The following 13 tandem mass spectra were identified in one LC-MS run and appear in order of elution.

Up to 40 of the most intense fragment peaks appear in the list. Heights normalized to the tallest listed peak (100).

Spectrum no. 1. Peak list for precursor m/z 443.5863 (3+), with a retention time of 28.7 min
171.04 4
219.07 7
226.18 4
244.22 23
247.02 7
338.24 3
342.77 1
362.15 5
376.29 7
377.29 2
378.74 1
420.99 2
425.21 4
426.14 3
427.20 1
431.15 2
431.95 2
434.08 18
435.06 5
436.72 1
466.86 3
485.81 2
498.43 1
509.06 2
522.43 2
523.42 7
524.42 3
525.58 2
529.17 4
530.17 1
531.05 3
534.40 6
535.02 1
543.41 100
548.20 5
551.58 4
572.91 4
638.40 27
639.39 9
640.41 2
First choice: DKKVDGLTIDPK (90%)
PTMs: none
Fragment ions: 244.22 is y2 or b2 | 485.81 is b9++ | 543.41 is y10++ or b10++

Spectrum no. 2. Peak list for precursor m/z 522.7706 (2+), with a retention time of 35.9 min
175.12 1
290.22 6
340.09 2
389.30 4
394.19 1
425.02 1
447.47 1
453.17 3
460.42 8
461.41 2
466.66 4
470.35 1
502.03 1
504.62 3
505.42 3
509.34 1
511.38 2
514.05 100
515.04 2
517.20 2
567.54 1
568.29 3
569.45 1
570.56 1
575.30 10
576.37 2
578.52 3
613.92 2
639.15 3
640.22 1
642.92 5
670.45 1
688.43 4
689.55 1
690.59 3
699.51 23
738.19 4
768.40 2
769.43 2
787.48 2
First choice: QEVLDAVDR (99%)
PTMs: none
Fragment ions: 290.22 is y2 | 389.30 is y3 | 460.42 is y4 | 461.41 is y4 iso1 | 514.05 is p-H2O++ | 568.29 is b5-NH3 | 569.45 is b5-NH3 iso1 | 575.30 is y5 | 576.37 is y5 iso1 | 688.43 is y6 | 689.55 is y6 iso1

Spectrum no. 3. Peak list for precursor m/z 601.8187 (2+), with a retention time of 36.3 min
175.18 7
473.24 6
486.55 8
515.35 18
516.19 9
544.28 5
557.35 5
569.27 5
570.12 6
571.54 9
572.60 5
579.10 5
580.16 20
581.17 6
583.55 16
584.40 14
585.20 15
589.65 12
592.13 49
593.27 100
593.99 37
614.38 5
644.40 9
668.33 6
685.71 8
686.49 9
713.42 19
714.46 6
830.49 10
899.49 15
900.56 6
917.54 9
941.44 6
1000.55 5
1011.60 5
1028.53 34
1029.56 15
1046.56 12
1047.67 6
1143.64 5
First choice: RETINVWER (99%)
PTMs: none
Fragment ions: 175.18 is y1 | 473.24 is y3-NH3 | 593.27 is p-H2O++ | 614.38 is b5 | 713.42 is b6 | 714.46 is b6 iso1 | 899.49 is b7 | 917.54 is y7 | 1000.55 is a8 | 1011.60 is b8-NH3 | 1028.53 is b8 | 1046.56 is y8 | 1047.67 is y8 iso1

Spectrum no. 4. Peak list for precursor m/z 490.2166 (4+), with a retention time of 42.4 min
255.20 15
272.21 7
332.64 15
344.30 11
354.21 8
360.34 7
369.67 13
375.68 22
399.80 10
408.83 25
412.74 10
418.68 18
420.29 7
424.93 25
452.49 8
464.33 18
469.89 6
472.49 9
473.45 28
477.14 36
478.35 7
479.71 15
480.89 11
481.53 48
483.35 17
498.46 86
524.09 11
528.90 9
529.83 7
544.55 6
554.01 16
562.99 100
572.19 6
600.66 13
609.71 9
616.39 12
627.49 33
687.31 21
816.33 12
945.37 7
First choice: EGGKFDAEEFEM[Oxidation]HPYR (99%)
PTMs: oxidation on M12
Fragment ions: 354.21 is b4-H2O | 360.34 is y5++ | 375.68 is y8+++ | 408.83 is b8-H2O++ | 418.68 is y9+++ | 424.93 is y6++ | 473.45 is b9-H2O++ | 498.46 is y7++ | 562.99 is y8++ | 572.19 is y4 | 616.39 is b6-H2O | 627.49 is y9++ | 687.31 is b7-H2O | 816.33 is b8-H2O | 945.37 is b9-H2O

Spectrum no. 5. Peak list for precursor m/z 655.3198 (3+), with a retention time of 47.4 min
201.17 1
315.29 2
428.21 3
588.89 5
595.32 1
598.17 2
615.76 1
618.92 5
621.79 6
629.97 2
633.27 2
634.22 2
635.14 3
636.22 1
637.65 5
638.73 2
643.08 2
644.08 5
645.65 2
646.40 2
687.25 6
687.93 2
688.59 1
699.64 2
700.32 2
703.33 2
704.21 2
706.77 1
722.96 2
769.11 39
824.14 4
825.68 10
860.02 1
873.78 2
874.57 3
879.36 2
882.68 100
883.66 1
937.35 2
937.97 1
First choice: TVNIYDQTYVDEYKGR (90%)
PTMs: none
Fragment ions: 428.21 is b4 | 588.89 is y14+++ | 629.97 is y10++ | 687.25 is y11++ | 769.11 is y12++ | 825.68 is y13++ | 882.68 is y14++

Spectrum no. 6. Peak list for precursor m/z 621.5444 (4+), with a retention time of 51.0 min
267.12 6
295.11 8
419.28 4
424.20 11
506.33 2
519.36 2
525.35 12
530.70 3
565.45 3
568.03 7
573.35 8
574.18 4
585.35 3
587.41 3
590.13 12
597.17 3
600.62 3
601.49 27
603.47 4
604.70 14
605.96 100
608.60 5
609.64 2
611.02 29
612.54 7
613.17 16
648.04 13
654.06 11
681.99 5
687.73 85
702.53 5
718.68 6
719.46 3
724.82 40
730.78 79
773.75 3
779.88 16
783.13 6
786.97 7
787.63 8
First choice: M[Oxidation]FETEEKPNTDSPVWEKPFR (90%)
PTMs: oxidation on M1
Fragment ions: 267.12 is a2 | 295.11 is b2 | 419.28 is y3 | 424.20 is b3 | 525.35 is b4 or y13+++ | 611.02 is y15+++ | 654.06 is b5 or y16+++ | 687.73 is y17+++ | 730.78 is y18+++ | 786.97 is y13++

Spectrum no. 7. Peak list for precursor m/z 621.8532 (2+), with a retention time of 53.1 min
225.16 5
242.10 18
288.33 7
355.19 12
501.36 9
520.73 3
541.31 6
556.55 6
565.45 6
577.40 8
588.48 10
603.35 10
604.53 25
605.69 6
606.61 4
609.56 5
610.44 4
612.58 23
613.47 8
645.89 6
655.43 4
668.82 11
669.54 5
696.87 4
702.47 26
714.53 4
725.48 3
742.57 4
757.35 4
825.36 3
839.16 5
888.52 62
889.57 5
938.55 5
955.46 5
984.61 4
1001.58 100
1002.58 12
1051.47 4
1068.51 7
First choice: IQIWNSNVIR (99%)
PTMs: none
Fragment ions: 225.16 is b2-NH3 | 242.10 is b2 | 288.33 is y2 | 355.19 is b3 | 501.36 is y4 | 541.31 is b4 | 565.45 is y9++ | 588.48 is y5 | 612.58 is p-H2O++ | 655.43 is b5 | 702.47 is y6 | 725.48 is b6-NH3 | 742.57 is b6 | 888.52 is y7 | 889.57 is y7 iso1 | 938.55 is b8-NH3 | 955.46 is b8 | 984.61 is y8-NH3 | 1001.58 is y8 | 1002.58 is y8 iso1 | 1051.47 is b9-NH3 | 1068.51 is b9

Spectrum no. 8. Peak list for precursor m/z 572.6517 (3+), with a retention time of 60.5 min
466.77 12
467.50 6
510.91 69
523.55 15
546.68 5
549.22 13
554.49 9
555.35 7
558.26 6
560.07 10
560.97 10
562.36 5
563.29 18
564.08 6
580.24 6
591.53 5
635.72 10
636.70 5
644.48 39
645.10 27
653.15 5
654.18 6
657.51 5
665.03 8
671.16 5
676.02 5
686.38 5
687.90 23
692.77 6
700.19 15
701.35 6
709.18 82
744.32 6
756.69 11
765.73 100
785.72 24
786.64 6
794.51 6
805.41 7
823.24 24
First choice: ADLEELLGKRPFAEK (99%)
PTMs: none
Fragment ions: 466.77 is y8++ | 510.91 is y13+++ | 523.55 is y9++ | 549.22 is y14+++ | 554.49 is b10-H2O++ | 558.26 is b5 | 563.29 is b10++ | 644.48 is y11++ | 709.18 is y12++ | 765.73 is y13++ | 785.72 is b14++ | 823.24 is y14++

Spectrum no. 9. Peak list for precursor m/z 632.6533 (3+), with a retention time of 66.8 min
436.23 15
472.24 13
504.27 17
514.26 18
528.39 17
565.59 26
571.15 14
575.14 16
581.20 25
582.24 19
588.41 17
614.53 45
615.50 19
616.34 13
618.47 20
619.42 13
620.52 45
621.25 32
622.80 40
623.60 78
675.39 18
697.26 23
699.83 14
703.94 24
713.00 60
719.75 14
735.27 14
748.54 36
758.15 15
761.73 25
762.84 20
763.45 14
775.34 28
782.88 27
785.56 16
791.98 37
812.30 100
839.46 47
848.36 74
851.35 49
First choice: SLLSAPDM[Oxidation]TLDQNFSLK (90%)
PTMs: oxidation on M8
Fragment ions: 472.24 is b5 | 713.00 is y12++ | 748.54 is y13++ | 775.34 is b14++ | 791.98 is y14++ | 848.36 is y15++ | 851.35 is y7

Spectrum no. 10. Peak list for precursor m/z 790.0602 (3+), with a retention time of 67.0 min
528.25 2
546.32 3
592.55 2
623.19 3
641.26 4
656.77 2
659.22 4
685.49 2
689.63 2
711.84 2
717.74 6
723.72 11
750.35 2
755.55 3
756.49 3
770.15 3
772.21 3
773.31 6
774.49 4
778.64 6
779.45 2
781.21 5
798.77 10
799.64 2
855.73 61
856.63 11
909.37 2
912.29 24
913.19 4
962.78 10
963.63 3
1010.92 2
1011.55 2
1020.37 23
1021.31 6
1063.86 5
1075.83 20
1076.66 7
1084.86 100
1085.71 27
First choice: TVEDTINPEWNESVIFYRR (99%)
PTMs: none
Fragment ions: 546.32 is b5 | 623.19 is y4-H2O | 659.22 is b6 | 723.72 is y17+++ | 773.31 is b7 | 774.49 is b7 iso1 | 798.77 is y12++ or b14-H2O++ | 855.73 is y13++ | 912.29 is y14++ | 962.78 is y15++ | 1020.37 is y16++ | 1075.83 is y17-H2O++ or y17-NH3++ | 1084.86 is y17++

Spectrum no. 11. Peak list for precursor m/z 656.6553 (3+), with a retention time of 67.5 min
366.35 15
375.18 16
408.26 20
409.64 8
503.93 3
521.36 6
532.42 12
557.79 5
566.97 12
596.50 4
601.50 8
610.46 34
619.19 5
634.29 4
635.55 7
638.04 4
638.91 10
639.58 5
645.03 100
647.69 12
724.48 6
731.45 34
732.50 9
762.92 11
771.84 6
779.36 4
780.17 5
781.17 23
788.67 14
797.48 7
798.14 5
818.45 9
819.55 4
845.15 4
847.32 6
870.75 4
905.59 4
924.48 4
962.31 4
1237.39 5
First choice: M[Oxidation]NIPFDLDTSSPLINM[Oxidation]K (99%)
PTMs: oxidation on M1 and oxidation on M16
Fragment ions: 366.35 is y6++ | 375.18 is b3 | 408.26 is y3 | 409.64 is y7++ | 503.93 is y9++ | 521.36 is y4 | 532.42 is b9++ | 566.97 is b10-H2O++ | 610.46 is b11-H2O++ | 634.29 is y5 | 724.48 is b13++ | 731.45 is y6 | 732.50 is y6 iso1 | 781.17 is b14++ | 788.67 is y14-H2O++ | 797.48 is y14++ | 818.45 is y7 | 819.55 is y7 iso1 | 845.15 is y15-H2O++ | 847.32 is b7 | 905.59 is y8 | 962.31 is b8

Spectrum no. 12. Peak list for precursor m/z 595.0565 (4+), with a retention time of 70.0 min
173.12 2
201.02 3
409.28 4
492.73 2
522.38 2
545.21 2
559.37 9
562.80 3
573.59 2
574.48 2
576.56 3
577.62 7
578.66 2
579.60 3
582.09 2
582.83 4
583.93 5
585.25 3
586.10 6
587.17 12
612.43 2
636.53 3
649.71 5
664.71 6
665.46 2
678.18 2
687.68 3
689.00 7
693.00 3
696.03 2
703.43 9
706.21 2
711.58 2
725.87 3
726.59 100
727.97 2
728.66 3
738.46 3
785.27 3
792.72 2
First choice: TVIDRSTEFGVESFIVGMPHR (99%)
PTMs: none
Fragment ions: 173.12 is a2 | 201.02 is b2 | 409.28 is y3 | 585.25 is b5 | 587.17 is y10++ | 636.53 is y11++ | 726.59 is y19+++ | 738.46 is y13++

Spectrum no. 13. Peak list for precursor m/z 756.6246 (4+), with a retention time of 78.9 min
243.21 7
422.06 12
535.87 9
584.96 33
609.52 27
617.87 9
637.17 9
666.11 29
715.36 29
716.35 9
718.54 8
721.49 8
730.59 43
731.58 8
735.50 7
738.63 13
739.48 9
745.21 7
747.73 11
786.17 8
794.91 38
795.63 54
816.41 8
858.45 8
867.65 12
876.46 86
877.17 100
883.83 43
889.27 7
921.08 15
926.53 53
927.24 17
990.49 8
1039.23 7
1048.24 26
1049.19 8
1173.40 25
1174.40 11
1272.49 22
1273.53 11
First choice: FVEPLETLDEVYEEIM[Oxidation]DLLEDPRGR (99%)
PTMs: oxidation on M16
Fragment ions: 243.21 is y4++ | 535.87 is y9++ | 584.96 is y14+++ | 609.52 is y10++ | 617.87 is y15+++ | 666.11 is y11++ | 715.36 is b6 | 716.35 is b6 iso1 | 718.54 is b12++ | 721.49 is y12-H2O++ | 730.59 is y12++ | 794.91 is y13++ | 816.41 is b7 | 876.46 is y14++ | 883.83 is y22+++ | 990.49 is y16++ | 1048.24 is y17++ | 1173.40 is b10 | 1174.40 is b10 iso1 | 1272.49 is b11 | 1273.53 is b11 iso1

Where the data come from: The sample material stems from Magallana gigas. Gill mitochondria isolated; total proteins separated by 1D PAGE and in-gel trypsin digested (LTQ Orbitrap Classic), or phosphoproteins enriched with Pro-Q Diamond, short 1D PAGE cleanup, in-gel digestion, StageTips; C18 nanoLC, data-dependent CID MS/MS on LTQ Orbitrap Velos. The protease here was trypsin. Frag. method: CID. Fragment tolerance: 0.5 m/z.